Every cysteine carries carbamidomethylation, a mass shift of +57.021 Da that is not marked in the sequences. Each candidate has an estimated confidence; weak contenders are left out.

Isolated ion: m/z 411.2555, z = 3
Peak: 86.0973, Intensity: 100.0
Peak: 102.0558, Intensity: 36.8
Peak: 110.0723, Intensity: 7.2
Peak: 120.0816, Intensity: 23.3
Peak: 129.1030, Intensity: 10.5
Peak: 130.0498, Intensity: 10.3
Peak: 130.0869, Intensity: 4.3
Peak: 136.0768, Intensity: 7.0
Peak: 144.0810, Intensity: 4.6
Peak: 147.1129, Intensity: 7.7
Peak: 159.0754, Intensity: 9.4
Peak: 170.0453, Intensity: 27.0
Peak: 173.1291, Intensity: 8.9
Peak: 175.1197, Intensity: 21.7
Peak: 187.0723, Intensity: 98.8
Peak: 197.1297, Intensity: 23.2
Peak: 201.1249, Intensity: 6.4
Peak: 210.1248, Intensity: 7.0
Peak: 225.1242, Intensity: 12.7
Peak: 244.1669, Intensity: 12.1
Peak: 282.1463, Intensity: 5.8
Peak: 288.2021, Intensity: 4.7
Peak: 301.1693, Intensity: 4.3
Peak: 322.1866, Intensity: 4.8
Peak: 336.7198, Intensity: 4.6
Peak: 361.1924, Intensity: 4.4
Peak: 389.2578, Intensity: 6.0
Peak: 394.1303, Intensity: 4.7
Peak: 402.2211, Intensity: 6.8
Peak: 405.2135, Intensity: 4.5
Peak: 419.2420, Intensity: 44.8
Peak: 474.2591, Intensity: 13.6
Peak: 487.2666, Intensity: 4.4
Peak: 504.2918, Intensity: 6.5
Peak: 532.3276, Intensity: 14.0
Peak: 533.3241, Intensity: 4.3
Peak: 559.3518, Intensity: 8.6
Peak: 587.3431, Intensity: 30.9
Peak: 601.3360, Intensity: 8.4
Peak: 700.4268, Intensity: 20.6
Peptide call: TTK(me2)DIILPFR [good]
PTMs: dimethylation on K3 | Intensity explained: 45% | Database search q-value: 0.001 | Taxon: Homo sapiens | Precursor neutral mass: 1230.745 Da | Stretches of unproven order: T1-D4
Explained peaks:
Peak: 86.0973, Intensity: 100.0 [L/I immonium]
Peak: 102.0558, Intensity: 36.8 [?]
Peak: 110.0723, Intensity: 7.2 [?]
Peak: 120.0816, Intensity: 23.3 [F immonium]
Peak: 129.1030, Intensity: 10.5 [?]
Peak: 130.0498, Intensity: 10.3 [?]
Peak: 130.0869, Intensity: 4.3 [?]
Peak: 136.0768, Intensity: 7.0 [?]
Peak: 144.0810, Intensity: 4.6 [?]
Peak: 147.1129, Intensity: 7.7 [?]
Peak: 159.0754, Intensity: 9.4 [?]
Peak: 170.0453, Intensity: 27.0 [?]
Peak: 173.1291, Intensity: 8.9 [?]
Peak: 175.1197, Intensity: 21.7 [y1]
Peak: 187.0723, Intensity: 98.8 [?]
Peak: 197.1297, Intensity: 23.2 [?]
Peak: 201.1249, Intensity: 6.4 [?]
Peak: 210.1248, Intensity: 7.0 [y3 2+]
Peak: 225.1242, Intensity: 12.7 [?]
Peak: 244.1669, Intensity: 12.1 [?]
Peak: 282.1463, Intensity: 5.8 [?]
Peak: 288.2021, Intensity: 4.7 [?]
Peak: 301.1693, Intensity: 4.3 [?]
Peak: 322.1866, Intensity: 4.8 [y2]
Peak: 336.7198, Intensity: 4.6 [?]
Peak: 361.1924, Intensity: 4.4 [?]
Peak: 389.2578, Intensity: 6.0 [?]
Peak: 394.1303, Intensity: 4.7 [?]
Peak: 402.2211, Intensity: 6.8 [?]
Peak: 405.2135, Intensity: 4.5 [?]
Peak: 419.2420, Intensity: 44.8 [y3]
Peak: 474.2591, Intensity: 13.6 [b4]
Peak: 487.2666, Intensity: 4.4 [?]
Peak: 504.2918, Intensity: 6.5 [?]
Peak: 532.3276, Intensity: 14.0 [y4]
Peak: 533.3241, Intensity: 4.3 [?]
Peak: 559.3518, Intensity: 8.6 [a5]
Peak: 587.3431, Intensity: 30.9 [b5]
Peak: 601.3360, Intensity: 8.4 [?]
Peak: 700.4268, Intensity: 20.6 [b6]

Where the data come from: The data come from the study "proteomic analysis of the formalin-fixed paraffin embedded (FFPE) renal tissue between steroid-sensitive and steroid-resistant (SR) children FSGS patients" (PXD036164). Organism(s): Homo sapiens. Conditions of this sample: material: kidney biopsy, formalin-fixed paraffin-embedded; clinical group: focal segmental glomerulosclerosis (children). Cleaved with trypsin. Peptides were fragmented with HCD and the spectra were recorded on Q Exactive HF.